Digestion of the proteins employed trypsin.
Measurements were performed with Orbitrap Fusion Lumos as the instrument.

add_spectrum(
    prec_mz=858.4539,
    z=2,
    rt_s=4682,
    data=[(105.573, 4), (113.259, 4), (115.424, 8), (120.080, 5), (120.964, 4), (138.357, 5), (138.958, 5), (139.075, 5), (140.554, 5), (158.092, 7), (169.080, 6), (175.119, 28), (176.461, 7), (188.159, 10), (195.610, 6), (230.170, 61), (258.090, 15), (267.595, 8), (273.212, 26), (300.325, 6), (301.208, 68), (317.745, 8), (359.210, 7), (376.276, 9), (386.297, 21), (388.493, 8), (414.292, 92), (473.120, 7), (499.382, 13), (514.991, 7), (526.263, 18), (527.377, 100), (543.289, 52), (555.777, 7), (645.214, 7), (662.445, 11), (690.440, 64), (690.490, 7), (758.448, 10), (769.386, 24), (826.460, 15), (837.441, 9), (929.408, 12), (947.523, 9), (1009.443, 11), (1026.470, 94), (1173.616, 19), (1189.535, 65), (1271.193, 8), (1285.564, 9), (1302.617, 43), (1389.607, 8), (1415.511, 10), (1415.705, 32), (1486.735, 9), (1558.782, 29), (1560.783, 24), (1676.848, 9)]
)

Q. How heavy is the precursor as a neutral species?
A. 1714.893 Da = 2 × (m/z − 1.00728).

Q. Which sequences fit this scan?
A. (+229.16)-AIIYPC(+57.02)PEPAAER 99%

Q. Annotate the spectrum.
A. 158.092 = y1-NH3 | 175.119 = y1 | 230.170 = intact tag | 258.090 = int. PC(+57.02) | 273.212 = a1 | 301.208 = b1 | 386.297 = a2 | 414.292 = b2 | 499.382 = a3 | 526.263 = y5-NH3 | 527.377 = b3 | 543.289 = y5 | 662.445 = a4 | 690.440 = b4 | 769.386 = y7 | 929.408 = y8 | 947.523 = b6 | 1009.443 = y9-NH3 | 1026.470 = y9 | 1173.616 = b8 | 1189.535 = y10 | 1302.617 = y11 | 1415.705 = y12

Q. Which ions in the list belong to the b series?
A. b1, b2, b3, b4, b6 and b8.